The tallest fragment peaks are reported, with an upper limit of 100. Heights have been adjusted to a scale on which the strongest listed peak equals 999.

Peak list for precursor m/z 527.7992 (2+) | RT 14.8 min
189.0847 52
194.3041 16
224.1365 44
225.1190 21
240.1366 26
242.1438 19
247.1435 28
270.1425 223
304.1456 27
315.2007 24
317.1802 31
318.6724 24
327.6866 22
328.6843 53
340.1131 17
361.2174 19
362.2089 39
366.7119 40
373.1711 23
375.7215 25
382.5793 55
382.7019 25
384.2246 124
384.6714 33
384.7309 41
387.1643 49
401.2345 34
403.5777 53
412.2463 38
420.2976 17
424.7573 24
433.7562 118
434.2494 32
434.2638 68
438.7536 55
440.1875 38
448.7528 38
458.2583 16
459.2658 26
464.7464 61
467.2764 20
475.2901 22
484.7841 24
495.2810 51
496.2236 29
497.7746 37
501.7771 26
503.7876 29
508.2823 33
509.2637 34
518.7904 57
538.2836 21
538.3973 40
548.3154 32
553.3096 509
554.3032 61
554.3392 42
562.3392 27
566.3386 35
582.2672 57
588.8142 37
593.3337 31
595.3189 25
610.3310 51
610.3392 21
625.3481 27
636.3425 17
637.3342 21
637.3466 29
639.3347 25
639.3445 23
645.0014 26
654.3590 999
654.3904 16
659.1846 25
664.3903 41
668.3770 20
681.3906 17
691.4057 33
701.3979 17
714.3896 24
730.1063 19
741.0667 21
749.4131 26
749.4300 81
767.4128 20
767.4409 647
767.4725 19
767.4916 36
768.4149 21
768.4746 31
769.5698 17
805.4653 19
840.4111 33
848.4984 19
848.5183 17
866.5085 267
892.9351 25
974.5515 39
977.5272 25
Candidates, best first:
  STVLTSKYR, very strong
Mods: none | Chemical formula: C46H79N13O15 | Error: +1.9 ppm | Share of listed intensity explained: 56% | Backbone bonds with an ion: 4 of 8 | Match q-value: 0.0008 | Precursor neutral mass: 1053.584 Da | Order taken from the database: S1-T2, S6-R9
Peak labels: 654.3590: y5+; 767.4409: y6+; 553.3096: y4+; 866.5085: y7+; 270.1425: b3-H2O+; 384.2246: y6++; 433.7562: y7++; 749.4300: y6-H2O+; 518.7904: prec-H2O++; 189.0847: b2+; 401.2345: b4+; 317.1802: int. TSK; 318.6724: y5-H2O++; 424.7573: y7-H2O++; 327.6866: y5++; 637.3342: y5-NH3+; 848.4984: y7-H2O+; 636.3425: y5-H2O+

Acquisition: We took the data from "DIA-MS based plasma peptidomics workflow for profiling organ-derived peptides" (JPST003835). The sample comes from Mus musculus. Sample conditions: material: pancreas; extract: endogenous peptide extract. Take into account that no protease digestion was applied to these peptides. The instrument was timsTOF HT.